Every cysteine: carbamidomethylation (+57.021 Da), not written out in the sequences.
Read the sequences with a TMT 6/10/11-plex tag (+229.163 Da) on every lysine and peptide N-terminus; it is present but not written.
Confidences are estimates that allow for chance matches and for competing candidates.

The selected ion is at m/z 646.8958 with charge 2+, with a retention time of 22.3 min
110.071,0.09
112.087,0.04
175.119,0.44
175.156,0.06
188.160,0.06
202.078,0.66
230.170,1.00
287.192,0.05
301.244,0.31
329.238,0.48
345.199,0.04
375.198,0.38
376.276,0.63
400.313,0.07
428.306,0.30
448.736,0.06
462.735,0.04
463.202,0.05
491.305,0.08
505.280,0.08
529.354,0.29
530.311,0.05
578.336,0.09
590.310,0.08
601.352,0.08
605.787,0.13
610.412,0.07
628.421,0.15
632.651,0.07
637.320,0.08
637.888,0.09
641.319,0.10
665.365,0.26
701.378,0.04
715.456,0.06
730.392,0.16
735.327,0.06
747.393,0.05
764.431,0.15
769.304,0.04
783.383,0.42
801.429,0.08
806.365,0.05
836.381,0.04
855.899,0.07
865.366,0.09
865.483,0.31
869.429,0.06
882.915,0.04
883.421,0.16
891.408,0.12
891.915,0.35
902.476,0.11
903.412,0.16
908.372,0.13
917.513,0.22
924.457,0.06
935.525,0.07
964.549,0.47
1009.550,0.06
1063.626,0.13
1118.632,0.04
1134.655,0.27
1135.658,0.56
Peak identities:
- y1 +K, 376.276
- y2 +D, 491.305
- y3 +S, 578.336
- y4 +S, 665.365
- y5 +V, 764.431
- y6 +T, 865.483
- y7 +V, 964.549
- b1 +V, 329.238
- b2 +V, 428.306
- b3 +T, 529.354
- b4 +V, 628.421
- b5 +S, 715.456
- b7 +SD, 917.513
- b4-H2O, 610.412
- a1, 301.244
- a2, 400.313
- p-H2O^2, 637.888
- intact tag, 230.170
Top hit: VVTVSSDK
How sure: 99%
Lower-ranked matches: none
Mods: only the fixed ones
Mass error: +1.3 ppm
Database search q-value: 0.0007
Neutral mass: 1291.777 Da
Residues the ladder does not order: none

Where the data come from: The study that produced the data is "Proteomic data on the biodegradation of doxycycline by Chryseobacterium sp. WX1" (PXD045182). The sample was taken from Chryseobacterium sp. P567. Sample conditions: strain: WX1; material: cells; time: 24 h; medium: doxycycline degradation medium. enzyme=trypsin. Instrument: Orbitrap Exploris 480; fragmentation: HCD.